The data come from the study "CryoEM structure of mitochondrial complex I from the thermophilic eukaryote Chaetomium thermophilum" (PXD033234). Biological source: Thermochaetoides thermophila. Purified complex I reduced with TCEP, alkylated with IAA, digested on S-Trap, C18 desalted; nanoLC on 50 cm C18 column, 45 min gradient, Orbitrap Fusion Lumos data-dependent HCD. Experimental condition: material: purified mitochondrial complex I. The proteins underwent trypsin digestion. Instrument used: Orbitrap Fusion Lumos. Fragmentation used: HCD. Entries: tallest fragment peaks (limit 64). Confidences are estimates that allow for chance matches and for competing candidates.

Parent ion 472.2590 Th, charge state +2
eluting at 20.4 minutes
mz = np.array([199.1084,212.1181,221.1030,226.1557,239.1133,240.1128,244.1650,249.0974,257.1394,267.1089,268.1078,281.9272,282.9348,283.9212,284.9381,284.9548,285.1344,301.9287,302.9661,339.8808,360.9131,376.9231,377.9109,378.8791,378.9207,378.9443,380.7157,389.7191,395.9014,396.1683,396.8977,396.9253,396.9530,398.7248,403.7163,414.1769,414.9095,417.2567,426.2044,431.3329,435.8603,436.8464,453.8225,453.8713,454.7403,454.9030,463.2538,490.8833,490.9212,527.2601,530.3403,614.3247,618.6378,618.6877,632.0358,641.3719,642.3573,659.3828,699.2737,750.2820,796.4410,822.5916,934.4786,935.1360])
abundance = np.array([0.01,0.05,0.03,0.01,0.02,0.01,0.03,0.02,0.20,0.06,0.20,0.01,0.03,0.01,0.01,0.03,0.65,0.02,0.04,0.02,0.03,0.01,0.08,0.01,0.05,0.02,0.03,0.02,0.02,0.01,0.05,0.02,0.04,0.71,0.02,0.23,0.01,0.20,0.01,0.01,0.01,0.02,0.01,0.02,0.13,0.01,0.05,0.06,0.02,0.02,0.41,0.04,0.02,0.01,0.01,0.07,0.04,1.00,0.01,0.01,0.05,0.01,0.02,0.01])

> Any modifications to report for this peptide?
Negative.

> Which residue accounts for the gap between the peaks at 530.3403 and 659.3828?
A difference of 129.0425 is observed; it matches glutamate (E), residue mass 129.0426.

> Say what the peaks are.
417.2567: y4; 530.3403: y5; 659.3828: y6; 796.4410: y7; 398.7248: y7^2; 285.1344: b2; 414.1769: b3; 527.2601: b4; 641.3719: y6-18; 642.3573: y6-17; 389.7191: y7-18^2; 396.1683: b3-18; 257.1394: a2; 463.2538: p-18^2; 239.1133: internal HE-28; 249.0974: internal HE-18; 267.1089: internal HE

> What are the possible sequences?
FHEIGGKR, 99%

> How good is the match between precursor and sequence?
The m/z calculates to 472.2591, so the error is -0.1 ppm.

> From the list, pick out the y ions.
y4, y5, y6 and y7.

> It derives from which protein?
NADH-ubiquinone oxidoreductase 78 kDa subunit, mitochondrial (CTHT_0005960, G0RYA1, Chaetomium thermophilum), residues 163 to 170.

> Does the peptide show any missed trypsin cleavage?
After K7; 1 in total.